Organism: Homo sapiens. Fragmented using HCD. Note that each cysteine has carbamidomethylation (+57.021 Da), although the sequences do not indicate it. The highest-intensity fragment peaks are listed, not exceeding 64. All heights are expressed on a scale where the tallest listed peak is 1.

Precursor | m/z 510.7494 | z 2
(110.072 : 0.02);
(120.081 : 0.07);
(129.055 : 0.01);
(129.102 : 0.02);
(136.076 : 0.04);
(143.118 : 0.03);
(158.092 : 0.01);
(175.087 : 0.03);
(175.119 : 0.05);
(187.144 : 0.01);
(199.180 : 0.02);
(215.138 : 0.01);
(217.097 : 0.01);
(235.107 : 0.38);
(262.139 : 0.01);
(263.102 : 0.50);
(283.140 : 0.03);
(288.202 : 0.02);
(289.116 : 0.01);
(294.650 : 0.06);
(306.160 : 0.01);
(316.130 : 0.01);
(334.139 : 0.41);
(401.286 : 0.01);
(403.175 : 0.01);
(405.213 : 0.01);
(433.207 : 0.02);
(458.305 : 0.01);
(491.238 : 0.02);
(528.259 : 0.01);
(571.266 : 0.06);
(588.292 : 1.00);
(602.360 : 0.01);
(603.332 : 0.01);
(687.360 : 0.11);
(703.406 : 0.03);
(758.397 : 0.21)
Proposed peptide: DFAVPANMR
Estimated probability: 0.99
PTMs: none
Formula: C44H69N13O13S
Calculated monoisotopic mass: 1019.4859 Da
Mass error: -1.6 ppm
Matched intensity: 90%
Protein: Persulfide dioxygenase ETHE1, mitochondrial (ETHE1, O95571)
Species: Homo sapiens
Order taken from the database: D1-F2, A6-N7
Annotated peaks:
| m/z | ion |
|---|---|
| 175.119 | y1 |
| 306.160 | y2 |
| 491.238 | y4 |
| 588.292 | y5 |
| 294.650 | y5 2+ |
| 687.360 | y6 |
| 758.397 | y7 |
| 263.102 | b2 |
| 334.139 | b3 |
| 433.207 | b4 |
| 158.092 | y1-NH3 |
| 403.175 | y3-NH3 |
| 571.266 | y5-NH3 |
| 316.130 | b3-H2O |
| 235.107 | a2 |
| 405.213 | a4 |
| 283.140 | internal PAN |
| 120.081 | imm. F |